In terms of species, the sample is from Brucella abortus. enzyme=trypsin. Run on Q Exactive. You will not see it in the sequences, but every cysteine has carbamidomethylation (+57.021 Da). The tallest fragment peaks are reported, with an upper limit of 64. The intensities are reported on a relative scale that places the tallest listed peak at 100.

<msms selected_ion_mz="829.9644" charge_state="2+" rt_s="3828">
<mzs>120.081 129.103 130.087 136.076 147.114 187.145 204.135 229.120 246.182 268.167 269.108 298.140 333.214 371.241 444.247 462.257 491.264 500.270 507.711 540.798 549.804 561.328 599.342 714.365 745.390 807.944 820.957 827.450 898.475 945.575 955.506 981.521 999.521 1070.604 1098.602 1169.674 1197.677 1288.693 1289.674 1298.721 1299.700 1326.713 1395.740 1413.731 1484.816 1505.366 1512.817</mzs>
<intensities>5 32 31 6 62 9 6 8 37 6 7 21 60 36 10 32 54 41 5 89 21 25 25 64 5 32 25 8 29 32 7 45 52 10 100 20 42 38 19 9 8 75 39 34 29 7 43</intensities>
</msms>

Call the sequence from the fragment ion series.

The precursor at m/z 829.9644, charge 2+, has a neutral mass of 1657.914 Da.

y ladder as read from the C-terminus, with water plus a proton (19.018) as the base:
y1 147.114: +128.096 = K
y2 246.182: +99.068 = V
y3 333.214: +87.032 = S
y4 462.257: +129.043 = E
y5 561.328: +99.071 = V
y(n) 945.575: +384.247 = residues left unassigned
y(n) 1288.693: +343.118 = residues left unassigned
Subtract the last y ion from the whole peptide (MH+): 370.23 = residues left unassigned

The b series goes from the N-terminus, and its starting value is a proton (1.007):
b(n) 371.241: +370.234 = residues left unassigned
b(n) 599.342: +228.101 = a mass that would fit D + L/I, or E + V, or M + P, or N + N
b(n) 714.365: +115.023 = D
b(n) 827.450: +113.085 = L/I
b(n) 898.475: +71.025 = A
b(n) 999.521: +101.046 = T
b(n) 1098.602: +99.081 = V
b(n) 1197.677: +99.075 = V
b(n) 1326.713: +129.036 = E
b(n) 1413.731: +87.018 = S
b(n) 1512.817: +99.086 = V
Mass difference, last b ion to MH+ minus H2O: 128.09 = K

What the steps support is [370.234 Da][228.101 Da]DLATVVESVK; they leave the rest open. I and L are not distinguished.

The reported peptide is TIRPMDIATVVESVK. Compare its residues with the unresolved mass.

Gap 370.234 -> TIR (370.233)
Gap 228.101 -> PM (228.093)
Whole peptide: calculated 1657.907 Da, measured 1657.914.

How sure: firm
Fragment assignments:
ion	m/z
y1-H2O	129.10
y1-NH3	130.09
y1	147.11
a2	187.15
internal DI	229.12
y2	246.18
y3	333.21
b3	371.24
y4-H2O	444.25
y4	462.26
b9-H2O^2	491.26
b9^2	500.27
b10-H2O^2	540.80
b10^2	549.80
y5	561.33
b5	599.34
b6	714.37
precursor-H2O^2	820.96
b7	827.45
b8	898.48
y9	945.58
b9-H2O	981.52
b9	999.52
a10	1070.60
b10	1098.60
a11	1169.67
b11	1197.68
y12	1288.69
a12	1298.72
b12	1326.71
b13-H2O	1395.74
b13	1413.73
a14	1484.82
b14	1512.82